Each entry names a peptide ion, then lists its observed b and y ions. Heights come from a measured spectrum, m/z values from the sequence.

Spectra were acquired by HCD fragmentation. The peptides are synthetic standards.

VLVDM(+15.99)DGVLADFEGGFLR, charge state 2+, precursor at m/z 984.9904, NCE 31
175.12 16 y1
213.16 69 b2
288.20 9 y2
312.23 5 b3
427.26 7 b4
435.27 2 y3
492.29 6 y4
549.31 37 y5
574.29 4 b5
678.36 14 y6
689.32 4 b6
746.34 18 b7
825.43 47 y7
845.41 8 b8
940.45 50 y8
958.49 4 b9
1011.49 88 y9
1124.57 100 y10
1223.64 12 y11
1280.66 30 y12
1395.69 20 y13
1542.73 2 y14
1657.75 6 y15

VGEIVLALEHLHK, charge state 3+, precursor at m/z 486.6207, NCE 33
147.11 36 y1
157.10 47 b2
284.17 24 y2
286.14 45 b3
388.72 10 y6^2
397.26 10 y3
399.22 40 b4
424.24 20 y7^2
480.78 43 y8^2
498.29 7 b5
530.32 56 y9^2
534.31 25 y4
586.86 24 y10^2
651.38 17 y11^2
663.36 32 y5
679.89 57 y12^2
776.44 53 y6
847.48 100 y7
960.56 92 y8
1059.63 32 y9

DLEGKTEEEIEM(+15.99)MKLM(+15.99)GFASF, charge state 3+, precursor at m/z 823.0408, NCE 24
166.09 76 y1
229.12 16 b2
253.12 100 y2
324.16 19 y3
516.23 7 b9^2
528.25 8 y5
543.28 6 b5
710.81 8 b12^2
773.37 7 b7
896.92 9 b15^2
902.41 9 b8
916.46 10 y8
970.44 32 b16^2
998.95 24 b17^2
1031.45 23 b9
1055.48 9 y18^2
1072.48 39 b18^2
1108.00 44 b19^2
1120.00 7 y19^2
1144.54 18 b10
1151.52 26 b20^2

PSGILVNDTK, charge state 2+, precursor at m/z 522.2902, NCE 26
147.11 10 y1
185.09 48 b2
242.11 27 b3
248.16 70 y2
355.20 49 b4
363.19 6 y3
401.74 1 y7^2
430.25 1 y8^2
468.28 27 b5
473.76 1 y9^2
477.23 29 y4
567.35 17 b6
576.30 47 y5
681.39 2 b7
689.38 96 y6
796.42 39 b8
802.47 12 y7
859.49 88 y8
897.47 2 b9
946.52 100 y9

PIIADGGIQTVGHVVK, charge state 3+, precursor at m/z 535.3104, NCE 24
147.11 14 y1
173.13 3 y3^2
211.14 42 b2
246.18 7 y2
319.70 5 y6^2
324.23 9 b3
345.25 3 y3
370.23 6 y7^2
395.27 4 b4
434.26 12 y8^2
482.31 4 y4
490.80 2 y9^2
510.29 8 b5
539.33 31 y5
547.82 9 y11^2
605.33 12 y12^2
624.34 33 b7
638.40 16 y6
640.85 41 y13^2
679.88 14 b14^2
697.39 100 y14^2
737.42 17 b8
739.45 41 y7
753.94 19 y15^2
865.48 7 b9
867.50 19 y8
966.53 5 b10

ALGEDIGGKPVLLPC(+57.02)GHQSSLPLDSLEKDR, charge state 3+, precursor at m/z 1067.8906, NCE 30
175.12 33 y1
185.13 12 b2
242.15 9 b3
290.15 9 y2
486.22 35 b5
599.30 27 b6
660.37 14 y5
713.35 14 b8
747.40 48 y6
841.43 39 y15^2
841.44 39 b9
857.95 9 b17^2
862.43 12 y7
921.98 11 b18^2
965.50 11 b19^2
969.97 100 y17^2
975.51 14 y8
1026.51 34 y18^2
1037.56 12 b11
1065.55 18 b21^2
1072.56 99 y9
1083.05 18 y19^2
1150.65 11 b12
1181.12 96 y21^2
1185.65 11 y10
1228.14 12 b24^2
1245.16 9 y22^2
1263.73 30 b13
1272.68 26 y11
1273.67 26 y23^2
1302.18 51 y24^2
1359.71 38 y12
1487.77 18 y13

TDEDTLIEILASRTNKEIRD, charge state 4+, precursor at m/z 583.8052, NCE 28
134.04 2 y1
217.08 38 b2
346.12 9 b3
403.23 5 y3
434.91 9 y11^3
461.15 7 b4
472.60 11 y12^3
515.62 10 y13^3
516.28 9 y8^2
532.27 3 y4
553.31 14 y14^3
559.80 21 y9^2
562.20 8 b5
591.01 4 y15^3
595.32 96 y10^2
624.69 10 y16^3
651.86 100 y11^2
663.03 21 y17^3
675.28 23 b6
706.05 56 y18^3
708.40 55 y12^2
744.39 30 y19^3
772.92 80 y13^2
774.41 3 y6
788.37 8 b7
829.47 35 y14^2
886.01 7 y15^2
917.41 14 b8
936.53 5 y16^2
994.04 6 y17^2
1030.49 5 b9

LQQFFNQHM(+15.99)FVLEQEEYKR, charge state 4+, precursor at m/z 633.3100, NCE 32
175.12 32 y1
199.11 2 y4^3
233.64 2 y3^2
242.15 100 b2
303.21 8 y2
362.68 2 y5^2
370.21 16 b3
426.71 14 y6^2
466.28 27 y3
491.24 12 y7^2
542.26 6 y12^3
547.78 19 y8^2
595.32 43 y4
597.31 7 y9^2
622.96 14 y14^3
670.85 10 y10^2
671.99 17 y15^3
718.84 2 b11^2
721.01 19 y16^3
724.36 51 y5
744.36 12 y11^2
812.89 20 y12^2
852.42 63 y6
933.94 17 y14^2
981.46 66 y7
1007.48 16 y15^2
1081.01 9 y16^2
1094.55 54 y8
1114.51 3 b17^2
1193.62 10 y9
1340.68 7 y10

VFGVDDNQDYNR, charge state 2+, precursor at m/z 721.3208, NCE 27
175.12 6 y1
247.14 43 b2
289.16 11 y2
304.17 52 b3
403.23 7 b4
452.23 17 y3
518.26 3 b5
520.21 3 y8^2
567.25 17 y4
569.74 4 y9^2
598.25 8 y10^2
633.29 2 b6
671.79 33 y11^2
695.31 13 y5
747.33 1 b7
809.35 25 y6
875.39 1 b8
924.38 29 y7
990.42 2 b9
1039.41 99 y8
1138.48 14 y9
1153.48 1 b10
1195.50 100 y10
1342.57 7 y11

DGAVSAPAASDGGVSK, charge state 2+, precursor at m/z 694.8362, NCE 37
147.11 10 y1
173.06 57 b2
234.14 13 y2
244.09 100 b3
343.16 10 b4
390.23 8 y4
430.19 5 b5
444.72 9 y10^2
447.26 28 y5
562.28 13 y6
649.32 23 y7
720.35 19 y8
791.39 11 y9
888.44 78 y10
959.48 12 y11
1046.51 22 y12
1145.58 5 y13

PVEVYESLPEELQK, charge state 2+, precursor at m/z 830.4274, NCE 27
147.11 7 y1
197.13 51 b2
275.17 9 y2
326.17 100 b3
388.26 10 y3
425.24 59 b4
517.30 8 y4
588.30 17 b5
646.34 2 y5
717.35 18 b6
732.37 1 y12^2
743.39 86 y6
804.38 9 b7
856.48 15 y7
917.46 7 b8
943.51 35 y8
1072.55 30 y9
1143.56 1 b10
1235.62 52 y10
1272.60 1 b11
1334.68 18 y11
1385.68 1 b12
1463.73 23 y12
1513.74 1 b13
1562.79 3 y13

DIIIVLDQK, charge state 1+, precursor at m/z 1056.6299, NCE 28
147.11 2 y1
229.12 15 b2
275.17 27 y2
342.20 79 b3
390.20 25 y3
455.29 100 b4
503.28 54 y4
554.35 75 b5
602.35 44 y5
667.44 16 b6
715.43 24 y6
782.47 11 b7
828.52 9 y7
910.52 4 b8
941.60 4 y8

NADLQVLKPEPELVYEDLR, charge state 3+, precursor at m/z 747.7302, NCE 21
175.12 3 y1
186.09 97 b2
288.20 34 y2
301.11 58 b3
348.17 5 y5^2
397.71 6 y6^2
403.23 7 y3
414.20 52 b4
441.76 2 b8^2
454.25 5 y7^2
490.28 1 b9^2
532.27 20 y4
542.26 32 b5
554.80 7 b10^2
567.30 74 y9^2
603.33 2 b11^2
641.33 50 b6
667.85 22 b12^2
680.34 61 y11^2
695.34 90 y5
724.39 36 b13^2
744.39 85 y12^2
754.41 44 b7
773.93 22 b14^2
794.40 48 y6
800.93 84 y13^2
850.47 77 y14^2
855.46 4 b15^2
882.50 14 b8
907.49 20 y7
914.50 100 y15^2
919.98 1 b16^2
971.04 45 y16^2
977.49 2 b17^2
1028.55 86 y17^2
1034.04 1 b18^2
1036.53 5 y8
1064.07 4 y18^2
1108.60 22 b10
1133.58 18 y9
1334.70 5 b12
1359.68 14 y11
1447.78 3 b13
1487.77 1 y12
1546.85 1 b14

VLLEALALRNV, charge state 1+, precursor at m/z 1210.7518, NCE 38
213.16 38 b2
232.13 4 y2
326.24 21 b3
388.23 6 y3
455.29 20 b4
501.31 6 y4
526.32 43 b5
572.35 6 y5
639.41 15 b6
685.44 3 y6
710.44 13 b7
756.47 37 y7
823.53 3 b8
885.52 3 y8
979.63 18 b9
998.60 2 y9
1093.67 7 b10
1111.68 100 y10